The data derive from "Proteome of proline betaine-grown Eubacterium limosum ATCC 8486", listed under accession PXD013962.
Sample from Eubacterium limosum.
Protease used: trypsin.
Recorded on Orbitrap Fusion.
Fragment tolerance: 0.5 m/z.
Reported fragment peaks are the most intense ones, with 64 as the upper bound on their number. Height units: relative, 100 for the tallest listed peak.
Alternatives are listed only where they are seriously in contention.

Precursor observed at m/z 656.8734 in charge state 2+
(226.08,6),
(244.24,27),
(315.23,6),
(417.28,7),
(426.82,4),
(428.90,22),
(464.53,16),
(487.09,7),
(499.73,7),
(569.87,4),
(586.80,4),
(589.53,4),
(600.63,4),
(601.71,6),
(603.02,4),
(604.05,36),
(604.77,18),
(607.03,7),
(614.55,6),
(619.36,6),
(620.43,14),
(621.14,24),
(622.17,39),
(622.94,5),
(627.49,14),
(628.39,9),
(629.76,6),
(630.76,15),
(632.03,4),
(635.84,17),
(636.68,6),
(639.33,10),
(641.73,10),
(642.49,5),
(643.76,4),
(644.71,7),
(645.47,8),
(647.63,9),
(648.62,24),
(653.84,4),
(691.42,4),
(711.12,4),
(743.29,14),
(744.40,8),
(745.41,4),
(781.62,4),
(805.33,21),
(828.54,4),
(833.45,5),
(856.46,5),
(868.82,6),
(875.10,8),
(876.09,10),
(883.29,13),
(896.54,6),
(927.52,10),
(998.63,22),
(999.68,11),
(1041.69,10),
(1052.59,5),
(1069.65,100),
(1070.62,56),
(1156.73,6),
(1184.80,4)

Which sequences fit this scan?
RMEVGAVIAAAPK
Posterior probability: 99%

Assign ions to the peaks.
244.24 -> y2, 315.23 -> y3, 896.54 -> y10, 1156.73 -> y12, 417.28 -> b3, 856.46 -> b8, 428.90 -> b8^2, 927.52 -> b9, 464.53 -> b9^2, 998.63 -> b10, 1069.65 -> b11, 1052.59 -> b11-NH3, 828.54 -> a8, 1041.69 -> a11, 999.68 -> b10 iso1, 1070.62 -> b11 iso1

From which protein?
Phosphoribosylformylglycinamidine synthase (B2M23_13550, A0AAC9QVH2), residues 418 to 430 (not unique: other genes encoding it, 2).